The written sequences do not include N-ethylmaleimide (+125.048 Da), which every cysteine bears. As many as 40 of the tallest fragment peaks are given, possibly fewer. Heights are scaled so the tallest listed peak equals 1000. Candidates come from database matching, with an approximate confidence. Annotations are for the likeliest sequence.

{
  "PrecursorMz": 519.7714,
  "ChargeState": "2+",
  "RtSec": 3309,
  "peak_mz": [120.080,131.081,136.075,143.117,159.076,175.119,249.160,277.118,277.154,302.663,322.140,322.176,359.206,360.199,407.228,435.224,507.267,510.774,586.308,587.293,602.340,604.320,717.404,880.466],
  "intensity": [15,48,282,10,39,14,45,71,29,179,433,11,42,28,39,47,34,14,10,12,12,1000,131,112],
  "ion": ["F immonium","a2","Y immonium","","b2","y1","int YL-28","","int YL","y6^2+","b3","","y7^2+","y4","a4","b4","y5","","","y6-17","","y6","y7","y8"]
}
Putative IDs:
- SAYLPFGAGR	0.99
Theoretical neutral mass: 1037.5294 Da | Mass error: -1.1 ppm | Backbone bonds with an ion: 6 of 9 | Observed mass: 1037.528 Da

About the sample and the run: Organisms in this study: Yarrowia lipolytica and Rhodotorula toruloides. Conditions of this sample: strain: IFO0880; material: cells; method: label-free data-dependent acquisition, Orbitrap Fusion Lumos. Enzymatic digestion was performed using trypsin. MS2 fragmentation method: HCD.